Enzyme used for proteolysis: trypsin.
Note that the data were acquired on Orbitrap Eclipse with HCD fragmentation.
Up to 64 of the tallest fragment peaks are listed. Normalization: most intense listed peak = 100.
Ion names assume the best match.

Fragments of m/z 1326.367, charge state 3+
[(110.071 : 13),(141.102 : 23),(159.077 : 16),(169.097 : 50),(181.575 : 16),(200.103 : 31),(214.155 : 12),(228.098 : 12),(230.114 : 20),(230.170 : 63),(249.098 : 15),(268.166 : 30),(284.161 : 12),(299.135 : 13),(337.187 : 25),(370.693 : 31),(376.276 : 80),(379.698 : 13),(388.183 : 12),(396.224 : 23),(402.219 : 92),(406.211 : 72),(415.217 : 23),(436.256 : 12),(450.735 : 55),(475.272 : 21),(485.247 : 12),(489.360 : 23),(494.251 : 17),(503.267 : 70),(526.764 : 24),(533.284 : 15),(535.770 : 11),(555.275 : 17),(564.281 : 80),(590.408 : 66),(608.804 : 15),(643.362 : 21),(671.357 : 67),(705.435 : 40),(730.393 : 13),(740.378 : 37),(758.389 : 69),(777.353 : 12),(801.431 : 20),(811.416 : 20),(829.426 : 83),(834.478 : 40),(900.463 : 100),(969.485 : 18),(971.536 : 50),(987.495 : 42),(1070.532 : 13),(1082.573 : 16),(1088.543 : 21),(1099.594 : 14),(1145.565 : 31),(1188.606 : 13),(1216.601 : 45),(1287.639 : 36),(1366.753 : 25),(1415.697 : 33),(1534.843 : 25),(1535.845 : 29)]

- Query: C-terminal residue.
  Lysine, written K.

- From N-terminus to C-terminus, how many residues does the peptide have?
  Peptide length = 37 residues.

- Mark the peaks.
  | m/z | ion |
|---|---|
| 376.276 | y1 +K[TMT6plex] |
| 489.360 | y2 +I |
| 590.408 | y3 +T |
| 705.435 | y4 +D |
| 834.478 | y5 +E |
| 971.536 | y6 +H |
| 1099.594 | y7 +Q |
| 1366.753 | y10 +PAV |
| 1534.843 | y12 +PA |
| 402.219 | b2 +[TMT6plex]-GD |
| 503.267 | b3 +T |
| 671.357 | b5 +PA |
| 758.389 | b6 +S |
| 829.426 | b7 +A |
| 900.463 | b8 +A |
| 987.495 | b9 +S |
| 1088.543 | b10 +T |
| 1145.565 | b11 +G |
| 1216.601 | b12 +A |
| 1287.639 | b13 +A |
| 1415.697 | b14 +Q |
| 1082.573 | y7-17 |
| 740.378 | b6-18 |
| 811.416 | b7-18 |
| 969.485 | b9-18 |
| 1070.532 | b10-18 |
| 475.272 | a3 |
| 643.362 | a5 |
| 730.393 | a6 |
| 801.431 | a7 |
| 1188.606 | a12 |
| 141.102 | internal-PA-28 |
| 159.077 | internal-AS |
| 169.097 | internal-PA |
| 200.103 | internal-AQ |
| 230.114 | internal-ASA |
| 268.166 | internal-VPA |
| 284.161 | internal-SVP |
| 337.187 | internal-PAPA |
| 396.224 | internal-PAVQ |
| 436.256 | internal-PAPAV |
| 533.284 | internal-PAVQH |
| 110.071 | Imm-H |
| 230.170 | cleaved tag |
| 1535.845 | y12 isotope |

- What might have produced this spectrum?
  [TMT6plex]-GDTPASAASTGAAQIISAAGDTLSVPAPAVQHEDTIK[TMT6plex] (prob. 99%)

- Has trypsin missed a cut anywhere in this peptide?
  None present.

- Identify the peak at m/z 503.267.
  Ion b3 is the peak at m/z 503.267: the first 3 residues (GDT), charge 1+.